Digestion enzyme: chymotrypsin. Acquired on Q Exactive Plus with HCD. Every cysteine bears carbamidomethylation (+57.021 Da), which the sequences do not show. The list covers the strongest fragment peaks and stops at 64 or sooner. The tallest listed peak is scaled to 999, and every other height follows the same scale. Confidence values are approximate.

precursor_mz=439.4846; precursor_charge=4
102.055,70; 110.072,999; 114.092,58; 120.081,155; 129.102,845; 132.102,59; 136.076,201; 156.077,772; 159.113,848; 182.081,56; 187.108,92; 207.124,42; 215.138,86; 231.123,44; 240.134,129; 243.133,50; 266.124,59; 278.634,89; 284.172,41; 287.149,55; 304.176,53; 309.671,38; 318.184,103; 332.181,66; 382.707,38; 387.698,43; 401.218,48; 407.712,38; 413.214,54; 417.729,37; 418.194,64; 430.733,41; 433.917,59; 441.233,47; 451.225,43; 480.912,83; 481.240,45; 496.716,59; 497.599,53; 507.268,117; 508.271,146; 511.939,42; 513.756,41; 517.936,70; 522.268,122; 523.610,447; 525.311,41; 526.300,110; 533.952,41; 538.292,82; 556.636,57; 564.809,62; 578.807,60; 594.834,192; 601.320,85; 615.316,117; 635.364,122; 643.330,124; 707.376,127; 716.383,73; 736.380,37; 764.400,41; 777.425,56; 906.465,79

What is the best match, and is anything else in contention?
SVKIRSYEEHLEKH (99%)

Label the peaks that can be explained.
156.08: y1 | 284.17: y2 | 413.21: y3 | 526.30: y4 | 332.18: y5^2 | 480.91: y11^3 | 523.61: y12^3 | 556.64: y13^3 | 417.73: y13^4 | 187.11: b2 | 615.32: b10^2 | 736.38: b12^2 | 533.95: b13^3 | 387.70: y6-18^2 | 159.11: a2 | 215.14: int LE-28 | 243.13: int LE | 102.06: imm. E | 110.07: imm. H | 136.08: imm. Y